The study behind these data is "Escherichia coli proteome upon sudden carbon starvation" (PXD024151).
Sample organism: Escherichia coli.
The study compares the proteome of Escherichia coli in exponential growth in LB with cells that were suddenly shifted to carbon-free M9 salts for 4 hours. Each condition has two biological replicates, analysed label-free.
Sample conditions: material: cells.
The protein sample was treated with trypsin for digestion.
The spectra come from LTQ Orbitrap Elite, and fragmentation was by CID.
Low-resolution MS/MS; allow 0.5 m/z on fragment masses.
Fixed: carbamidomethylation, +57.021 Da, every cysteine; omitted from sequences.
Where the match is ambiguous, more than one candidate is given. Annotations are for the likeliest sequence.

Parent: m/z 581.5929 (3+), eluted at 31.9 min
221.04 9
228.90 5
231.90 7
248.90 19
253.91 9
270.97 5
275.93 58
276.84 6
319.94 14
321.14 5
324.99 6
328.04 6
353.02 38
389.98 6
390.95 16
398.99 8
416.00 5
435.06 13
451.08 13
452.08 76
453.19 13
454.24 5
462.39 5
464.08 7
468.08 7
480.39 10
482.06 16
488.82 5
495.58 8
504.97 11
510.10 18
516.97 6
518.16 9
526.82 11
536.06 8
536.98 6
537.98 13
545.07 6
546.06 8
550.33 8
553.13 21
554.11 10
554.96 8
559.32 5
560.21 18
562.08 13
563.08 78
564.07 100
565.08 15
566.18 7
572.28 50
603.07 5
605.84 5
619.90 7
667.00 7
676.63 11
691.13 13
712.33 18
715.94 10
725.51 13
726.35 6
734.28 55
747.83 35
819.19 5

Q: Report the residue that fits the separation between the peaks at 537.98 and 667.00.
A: Observed difference: 129.02. Matching residue: glutamate (E). Residue mass: 129.04.

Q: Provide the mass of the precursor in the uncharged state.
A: Evaluating 3 × (m/z − 1.00728) gives 1741.757 Da.

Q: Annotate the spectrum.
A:
m/z 275.93: y2
m/z 504.97: y4
m/z 691.13: y5
m/z 819.19: y6
m/z 603.07: y9(2+)
m/z 712.33: y11(2+)
m/z 747.83: y12(2+)
m/z 248.90: b2
m/z 319.94: b3
m/z 537.98: b5
m/z 667.00: b6
m/z 526.82: b9(2+)
m/z 734.28: b12(2+)
m/z 231.90: b2-NH3
m/z 390.95: y3 or b4
m/z 676.63: y10(2+) or b11(2+)

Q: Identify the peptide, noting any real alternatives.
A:
  (pyro)-QHAAM(ox)EKEQWNDTR [0.99]

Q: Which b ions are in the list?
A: b2, b3, b5, b6, b9 and b12.